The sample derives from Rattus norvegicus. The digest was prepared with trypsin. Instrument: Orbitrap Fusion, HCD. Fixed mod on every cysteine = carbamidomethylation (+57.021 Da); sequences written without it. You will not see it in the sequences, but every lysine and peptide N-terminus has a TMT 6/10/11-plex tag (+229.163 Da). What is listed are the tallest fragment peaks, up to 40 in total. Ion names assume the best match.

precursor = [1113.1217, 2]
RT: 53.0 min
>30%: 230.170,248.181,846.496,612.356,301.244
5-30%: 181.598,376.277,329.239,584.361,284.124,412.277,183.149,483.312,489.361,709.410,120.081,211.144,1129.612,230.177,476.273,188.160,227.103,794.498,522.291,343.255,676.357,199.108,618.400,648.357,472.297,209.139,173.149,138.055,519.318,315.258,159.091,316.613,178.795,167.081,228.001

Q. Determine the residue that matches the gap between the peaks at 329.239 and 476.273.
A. gap=147.034; residue=methionine (M) with oxidation; residue mass=147.035

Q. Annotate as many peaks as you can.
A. 376.277 (y1+) | 489.361 (y2+) | 618.400 (y3+) | 846.496 (y5+) | 1129.612 (y8+) | 329.239 (b1+) | 476.273 (b2+) | 676.357 (b4+) | 412.277 (b2-CH4SO+) | 483.312 (b3-CH4SO+) | 612.356 (b4-CH4SO+) | 709.410 (b5-CH4SO+) | 301.244 (a1+) | 519.318 (a3+) | 648.357 (a4+) | 284.124 (PAD internal) | 230.170 (intact tag)

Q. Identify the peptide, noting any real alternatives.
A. VM[Oxidation]AEPIPLPADPMELK (very high)

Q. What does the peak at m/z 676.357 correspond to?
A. Ion: b4+. m/z: 676.357. Corresponds to the first 4 residues (VMAE), charge 1+.

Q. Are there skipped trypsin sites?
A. There are none.

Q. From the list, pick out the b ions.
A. b1, b2 and b4.